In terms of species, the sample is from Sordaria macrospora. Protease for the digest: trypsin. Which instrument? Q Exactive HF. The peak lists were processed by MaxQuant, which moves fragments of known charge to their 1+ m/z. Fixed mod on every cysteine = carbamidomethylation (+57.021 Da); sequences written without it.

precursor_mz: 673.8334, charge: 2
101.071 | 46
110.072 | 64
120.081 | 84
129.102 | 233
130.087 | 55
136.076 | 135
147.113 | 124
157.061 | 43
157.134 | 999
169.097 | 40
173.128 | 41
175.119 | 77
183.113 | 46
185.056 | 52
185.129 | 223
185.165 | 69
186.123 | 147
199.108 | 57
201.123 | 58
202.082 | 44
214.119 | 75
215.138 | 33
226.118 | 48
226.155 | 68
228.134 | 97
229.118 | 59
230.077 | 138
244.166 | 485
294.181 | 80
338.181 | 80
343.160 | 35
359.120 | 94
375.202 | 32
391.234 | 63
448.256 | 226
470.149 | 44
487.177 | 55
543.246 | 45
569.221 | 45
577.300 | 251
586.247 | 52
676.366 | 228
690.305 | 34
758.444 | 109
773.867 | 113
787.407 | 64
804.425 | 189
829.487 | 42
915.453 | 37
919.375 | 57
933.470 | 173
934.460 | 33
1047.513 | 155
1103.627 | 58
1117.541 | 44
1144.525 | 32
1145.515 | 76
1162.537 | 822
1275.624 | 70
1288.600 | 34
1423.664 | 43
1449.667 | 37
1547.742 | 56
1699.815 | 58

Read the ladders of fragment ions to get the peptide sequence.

The precursor, m/z 673.8334 with charge state 2+, has neutral mass 1345.652 Da.

y series, C-terminal residue first, counted from water plus a proton (19.018):
y1 147.113: +128.095 = K
y2 244.166: +97.053 = P
y3 391.234: +147.068 = F
y4 448.256: +57.022 = G
y5 577.300: +129.044 = E
y6 676.366: +99.066 = V
y7 804.425: +128.059 = Q
y8 933.470: +129.045 = E
y9 1047.513: +114.043 = N
y10 1162.537: +115.024 = possibly D
y11 1275.624: +113.087 = L/I
Taking the last y ion from MH+ leaves 71.04 = A

Series: b; read from: N-terminus; start: a proton (1.007):
b2 185.129: +184.122 = possibly A + L/I
b? 543.246: +358.117 = a gap that this step does not resolve

These singly charged ions give only part of the sequence: AL[115.024]NEQVEGFPK. Mass does not tell L from I, so L stands for either.

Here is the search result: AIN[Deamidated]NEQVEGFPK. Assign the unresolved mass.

115.024 Da is N[Deamidated], whose residues add up to 115.027.
Total: 1345.651 Da calculated, 1345.652 Da from the precursor.

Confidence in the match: 98%
Ions assigned:
101.07: immonium Q
120.08: immonium F
129.10: y1-H2O
130.09: y1-NH3
147.11: y1
157.13: a2
185.13: b2
201.12: internal IN[Deamidated]-CO
202.08: internal N[Deamidated]N-CO
226.16: y2-H2O
228.13: internal QV
229.12: internal IN[Deamidated]
230.08: internal N[Deamidated]N
244.17: y2
343.16: internal IN[Deamidated]N
359.12: internal N[Deamidated]NE
391.23: y3
448.26: y4
487.18: internal N[Deamidated]NEQ
543.25: b5
577.30: y5
676.37: y6
804.43: y7
915.45: y8-H2O
933.47: y8
1047.51: y9
1144.53: y10-H2O
1145.52: y10-NH3
1162.54: y10
1275.62: y11